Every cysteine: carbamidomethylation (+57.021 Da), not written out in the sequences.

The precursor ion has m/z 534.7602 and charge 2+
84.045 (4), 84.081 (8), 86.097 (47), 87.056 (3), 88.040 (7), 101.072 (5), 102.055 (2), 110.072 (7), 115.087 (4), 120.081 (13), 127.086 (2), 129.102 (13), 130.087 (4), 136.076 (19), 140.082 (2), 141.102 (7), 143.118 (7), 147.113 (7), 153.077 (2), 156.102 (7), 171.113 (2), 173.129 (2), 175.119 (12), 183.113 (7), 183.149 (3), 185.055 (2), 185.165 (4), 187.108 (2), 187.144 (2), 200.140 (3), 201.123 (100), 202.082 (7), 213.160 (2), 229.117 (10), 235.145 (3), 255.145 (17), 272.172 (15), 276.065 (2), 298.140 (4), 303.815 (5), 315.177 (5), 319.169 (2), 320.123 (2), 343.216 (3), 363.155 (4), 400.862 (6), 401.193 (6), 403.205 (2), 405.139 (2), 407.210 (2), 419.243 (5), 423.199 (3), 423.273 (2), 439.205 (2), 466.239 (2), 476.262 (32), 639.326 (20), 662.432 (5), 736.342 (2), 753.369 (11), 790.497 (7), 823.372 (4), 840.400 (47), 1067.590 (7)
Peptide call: DISNYGFPR
Conf.: 0.99
Alternatives: none close
Modified residues: none
Molecular formula: C48H69N13O15
Monoisotopic mass: 1067.5036 Da
Precursor error: +2.1 ppm
Explained intensity: 67%
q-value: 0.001
Measured neutral mass: 1067.506 Da
Order not fixed by the main ion series: D1-I2
Peak labels: 201.123 (a2) | 840.400 (y7) | 86.097 (immonium L/I) | 476.262 (y4) | 639.326 (y5) | 136.076 (immonium Y) | 255.145 (y2-NH3) | 272.172 (y2) | 120.081 (immonium F) | 175.119 (y1) | 753.369 (y6) | 229.117 (b2) | 202.082 (internal SN) | 88.040 (a1) | 419.243 (y3) | 298.140 (b3-H2O) | 823.372 (y7-NH3) | 87.056 (immonium N) | 736.342 (y6-NH3)

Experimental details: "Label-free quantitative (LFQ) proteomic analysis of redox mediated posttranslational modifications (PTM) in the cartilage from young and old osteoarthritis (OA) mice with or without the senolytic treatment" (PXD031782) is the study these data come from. Sample organism: Mus musculus. Conditions of this sample: strain: C57BL/6; material: knee joint cartilage; health: osteoarthritis (anterior cruciate ligament transection). Cleavage enzyme: trypsin. The instrument used was Q Exactive HF.